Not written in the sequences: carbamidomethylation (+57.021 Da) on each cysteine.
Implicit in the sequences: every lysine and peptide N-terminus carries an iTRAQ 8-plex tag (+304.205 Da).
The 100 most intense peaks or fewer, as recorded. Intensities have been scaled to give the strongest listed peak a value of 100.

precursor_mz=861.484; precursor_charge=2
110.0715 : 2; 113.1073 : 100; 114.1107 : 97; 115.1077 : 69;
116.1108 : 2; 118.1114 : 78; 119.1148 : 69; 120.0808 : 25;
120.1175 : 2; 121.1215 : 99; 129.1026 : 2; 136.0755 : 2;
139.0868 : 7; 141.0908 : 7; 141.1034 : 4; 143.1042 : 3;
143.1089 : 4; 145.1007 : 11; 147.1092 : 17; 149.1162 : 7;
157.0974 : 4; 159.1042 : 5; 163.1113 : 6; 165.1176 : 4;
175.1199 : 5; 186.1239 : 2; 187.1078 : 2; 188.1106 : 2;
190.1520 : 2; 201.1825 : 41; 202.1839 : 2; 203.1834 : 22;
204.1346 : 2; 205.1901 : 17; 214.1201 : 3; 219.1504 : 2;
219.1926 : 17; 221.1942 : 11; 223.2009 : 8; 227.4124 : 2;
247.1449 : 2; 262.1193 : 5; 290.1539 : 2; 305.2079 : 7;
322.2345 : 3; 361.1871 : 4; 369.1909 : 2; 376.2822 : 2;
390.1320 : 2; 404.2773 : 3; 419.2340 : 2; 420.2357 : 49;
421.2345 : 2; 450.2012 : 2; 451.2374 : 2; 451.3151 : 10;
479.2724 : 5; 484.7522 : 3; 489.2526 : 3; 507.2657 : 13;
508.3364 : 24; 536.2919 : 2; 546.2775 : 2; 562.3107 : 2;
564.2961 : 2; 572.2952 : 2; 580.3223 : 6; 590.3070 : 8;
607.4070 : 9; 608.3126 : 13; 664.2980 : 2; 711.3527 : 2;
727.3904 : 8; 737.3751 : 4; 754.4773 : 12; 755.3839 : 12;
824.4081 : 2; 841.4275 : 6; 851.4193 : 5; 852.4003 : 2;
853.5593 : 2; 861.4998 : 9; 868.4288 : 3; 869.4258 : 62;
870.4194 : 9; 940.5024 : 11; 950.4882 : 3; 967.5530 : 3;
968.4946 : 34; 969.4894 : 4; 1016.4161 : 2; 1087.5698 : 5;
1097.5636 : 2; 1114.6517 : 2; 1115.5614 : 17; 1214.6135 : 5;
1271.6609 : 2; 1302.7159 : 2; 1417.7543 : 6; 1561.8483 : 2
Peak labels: tag reporter = 113.11, tag reporter = 114.11, tag reporter = 115.11, tag reporter = 116.11, tag reporter = 118.11, tag reporter = 119.11, tag reporter = 120.12, tag reporter = 121.12, int VG-CO = 129.10, int VG = 157.10, int VF = 247.14, int FN = 262.12, int FNV = 361.19, b1 = 420.24, y1 = 451.32, a2 = 479.27, b2-H2O = 489.25, b2 = 507.27, y2 = 508.34, a3 = 580.32, b3-H2O = 590.31, y3 = 607.41, b3 = 608.31, a4 = 727.39, b4-H2O = 737.38, y4 = 754.48, b4 = 755.38, a5 = 841.43, b5-H2O = 851.42, b5-NH3 = 852.40, y5 = 853.56, b5 = 869.43, a6 = 940.50, b6-H2O = 950.49, b6 = 968.49, b6 M+1 = 969.49, a7 = 1087.57, b7-H2O = 1097.56, y7 = 1114.65, b7 = 1115.56, b8 = 1214.61, b9 = 1271.66, y9 = 1302.72
Rank 1: DSTFNVFVGK, 99%
Monoisotopic mass: 1720.9609 Da
Bond coverage: 9 of 9
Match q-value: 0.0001
Stretches of unproven order: none

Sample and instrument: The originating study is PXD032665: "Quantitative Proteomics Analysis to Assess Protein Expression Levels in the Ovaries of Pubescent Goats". The sample is from Capra hircus. Recorded for this sample: strain: Anhui white goat; material: ovary; itraq mix: prepubertal and pubertal ovaries. Proteins were digested with trypsin. The instrument in this experiment was Q Exactive HF.